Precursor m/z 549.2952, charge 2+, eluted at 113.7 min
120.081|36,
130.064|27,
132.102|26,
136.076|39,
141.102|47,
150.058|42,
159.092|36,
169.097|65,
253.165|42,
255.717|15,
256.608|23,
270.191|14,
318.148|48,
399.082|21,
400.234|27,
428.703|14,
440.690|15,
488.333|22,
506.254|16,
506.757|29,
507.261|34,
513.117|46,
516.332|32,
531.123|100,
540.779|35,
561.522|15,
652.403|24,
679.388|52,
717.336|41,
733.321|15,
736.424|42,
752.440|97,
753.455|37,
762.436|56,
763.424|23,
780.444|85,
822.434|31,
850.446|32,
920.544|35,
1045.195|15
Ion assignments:
150.058  y1 +M
318.148  y3 +PA
270.191  b2 +IR
516.332  b4 +FV
679.388  b5 +Y
780.444  b6 +T
253.165  b2-NH3
400.234  b3-NH3
762.436  b6-H2O
763.424  b6-NH3
488.333  a4
752.440  a6
540.779  prec-NH3++
120.081  imm(F)
136.076  imm(Y)
Candidate peptides:
* IRFVYTPAM, 0.99
Modified residues: none; Molecular formula: C52H80N12O12S; Bond coverage: 5 of 8; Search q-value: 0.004; Source protein: Metalloproteinase inhibitor 1 (TIMP1, P01033); Residues: 81-89; Measured neutral mass: 1096.576 Da

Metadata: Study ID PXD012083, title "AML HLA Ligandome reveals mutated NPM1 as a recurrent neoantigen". Origin (species): Homo sapiens. Recorded for this sample: material: peripheral blood mononuclear cells; clinical group: acute myeloid leukemia; extract: HLA-bound peptides (immunoprecipitation). Undigested sample; no protease applied. Frag. method: HCD.